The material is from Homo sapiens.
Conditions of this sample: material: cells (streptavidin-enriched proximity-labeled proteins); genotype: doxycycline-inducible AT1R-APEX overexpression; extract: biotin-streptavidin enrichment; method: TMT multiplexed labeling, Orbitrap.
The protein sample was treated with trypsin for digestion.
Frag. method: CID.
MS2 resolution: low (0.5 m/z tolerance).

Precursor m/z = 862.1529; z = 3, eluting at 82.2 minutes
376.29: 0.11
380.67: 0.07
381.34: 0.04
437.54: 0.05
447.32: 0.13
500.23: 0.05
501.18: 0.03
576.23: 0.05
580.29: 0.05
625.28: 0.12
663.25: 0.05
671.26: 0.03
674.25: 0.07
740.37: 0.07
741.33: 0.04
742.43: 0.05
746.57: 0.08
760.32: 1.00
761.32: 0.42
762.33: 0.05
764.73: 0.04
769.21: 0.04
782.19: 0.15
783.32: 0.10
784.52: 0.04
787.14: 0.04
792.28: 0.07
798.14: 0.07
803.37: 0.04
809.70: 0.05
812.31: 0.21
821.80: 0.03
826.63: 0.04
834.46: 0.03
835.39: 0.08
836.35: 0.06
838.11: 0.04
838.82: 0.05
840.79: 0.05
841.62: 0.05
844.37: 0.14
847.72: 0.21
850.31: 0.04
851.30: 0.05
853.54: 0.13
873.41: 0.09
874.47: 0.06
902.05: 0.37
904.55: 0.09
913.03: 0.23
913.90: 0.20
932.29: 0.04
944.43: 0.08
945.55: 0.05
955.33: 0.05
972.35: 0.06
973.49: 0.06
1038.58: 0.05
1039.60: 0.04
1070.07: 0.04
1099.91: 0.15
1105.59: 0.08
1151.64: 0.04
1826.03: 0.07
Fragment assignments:
mz,ion
376.29,y1
447.32,y2
663.25,y4
760.32,y5
380.67,y5^2
873.41,y6
944.43,y7
838.11,y14^2
740.37,b7
853.54,b8
1038.58,b10
1151.64,b11
913.03,b18^2
1105.59,b22^2
742.43,y5-H2O
835.39,b8-H2O
847.72,b17-H2O^2
625.28,b12-H2O^2 or b12-NH3^2
812.31,b16-H2O^2 or b16-NH3^2
741.33,b7 iso1
761.32,y5 iso1
874.47,y6 iso1
945.55,y7 iso1
Candidate sequences: {"TVLGQQILGQLDSSSLALPSEAK(+229.16)": 0.99}
PTMs: a TMT 6/10/11-plex tag on K23 | Mass error: +1.8 ppm | Bonds covered: 11 of 22 | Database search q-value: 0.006 | Taxon: Homo sapiens